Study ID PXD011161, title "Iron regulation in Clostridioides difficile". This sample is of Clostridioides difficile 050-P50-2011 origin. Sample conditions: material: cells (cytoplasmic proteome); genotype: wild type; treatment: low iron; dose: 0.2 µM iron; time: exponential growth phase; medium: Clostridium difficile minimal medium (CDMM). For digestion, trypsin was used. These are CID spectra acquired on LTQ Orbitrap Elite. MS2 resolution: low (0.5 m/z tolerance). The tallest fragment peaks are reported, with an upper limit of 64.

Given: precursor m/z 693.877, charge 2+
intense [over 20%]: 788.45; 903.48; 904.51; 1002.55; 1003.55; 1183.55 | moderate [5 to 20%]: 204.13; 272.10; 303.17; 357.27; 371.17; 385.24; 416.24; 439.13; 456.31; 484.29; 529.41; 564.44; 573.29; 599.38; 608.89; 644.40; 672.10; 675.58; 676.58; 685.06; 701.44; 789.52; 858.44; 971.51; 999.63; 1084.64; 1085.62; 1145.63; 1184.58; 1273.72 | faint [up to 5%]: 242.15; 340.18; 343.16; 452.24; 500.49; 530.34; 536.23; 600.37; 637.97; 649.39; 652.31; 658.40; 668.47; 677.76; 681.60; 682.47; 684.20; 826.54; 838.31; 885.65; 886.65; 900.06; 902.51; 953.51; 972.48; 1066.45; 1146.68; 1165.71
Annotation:
- 204.13: y2
- 242.15: b3
- 303.17: y3
- 357.27: a4
- 385.24: b4
- 416.24: y4
- 452.24: y9²⁺
- 456.31: a5
- 484.29: b5
- 529.41: y5
- 564.44: y11-H2O²⁺
- 573.29: y11²⁺
- 599.38: b6
- 600.37: b6+i
- 608.89: y12²⁺
- 644.40: y6
- 658.40: a7
- 668.47: b7-H2O
- 685.06: parent-H2O²⁺
- 701.44: y7
- 788.45: y8
- 789.52: y8+i
- 858.44: b9
- 903.48: y9
- 904.51: y9+i
- 953.51: b10-H2O
- 971.51: b10
- 972.48: b10+i
- 1002.55: y10
- 1003.55: y10+i
- 1066.45: b11-H2O
- 1084.64: b11
- 1085.62: b11+i
- 1145.63: y11
- 1146.68: y11+i
- 1165.71: b12-H2O
- 1183.55: b12
- 1184.58: b12+i
- 1273.72: y13
Top hit: IGAE(+14.02)VDSGDILVGK
Conf.: fairly confident
Molecular formula: C60H103N15O22 | Calculated mass: 1385.7402 Da | Intensity explained: 82% | Bonds covered: 12 of 13 | Protein's organism: Clostridioides difficile | Order not fixed by the main ion series: G13-K14